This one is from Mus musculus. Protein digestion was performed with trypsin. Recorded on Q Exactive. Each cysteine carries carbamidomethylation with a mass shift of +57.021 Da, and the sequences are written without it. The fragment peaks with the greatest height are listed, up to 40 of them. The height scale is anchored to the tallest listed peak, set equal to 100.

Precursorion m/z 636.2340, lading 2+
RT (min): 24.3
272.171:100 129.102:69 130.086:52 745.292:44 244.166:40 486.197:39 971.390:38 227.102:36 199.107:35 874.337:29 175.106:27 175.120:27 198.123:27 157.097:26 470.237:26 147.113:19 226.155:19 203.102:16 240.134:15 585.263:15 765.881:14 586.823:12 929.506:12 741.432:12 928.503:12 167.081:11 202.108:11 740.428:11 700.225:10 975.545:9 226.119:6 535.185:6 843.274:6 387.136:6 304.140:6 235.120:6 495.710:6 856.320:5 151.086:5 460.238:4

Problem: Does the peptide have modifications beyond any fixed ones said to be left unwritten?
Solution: The answer is yes: phosphorylation on S8.

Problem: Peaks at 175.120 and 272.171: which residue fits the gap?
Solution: Gap: 97.051 | Match: proline (P) | Residue mass: 97.053

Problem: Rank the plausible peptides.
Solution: TTPECDES[+79.9663]PR
Posterior probability: 0.99
Competing matches: none

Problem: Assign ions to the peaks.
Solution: 175.106 a2+ | 175.120 y1+ | 199.107 int. TP | 203.102 b2+ | 227.102 int. PE | 272.171 y2+ | 387.136 int. PEC | 470.237 y4-H3PO4+ | 486.197 y8-H3PO4++ | 535.185 y8++ | 585.263 y5-H3PO4+ | 745.292 y6-H3PO4+ | 843.274 y6+ | 874.337 y7-H3PO4+ | 971.390 y8-H3PO4+

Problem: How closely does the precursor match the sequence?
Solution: The m/z should be 636.2341 in theory, so the error is -0.2 ppm.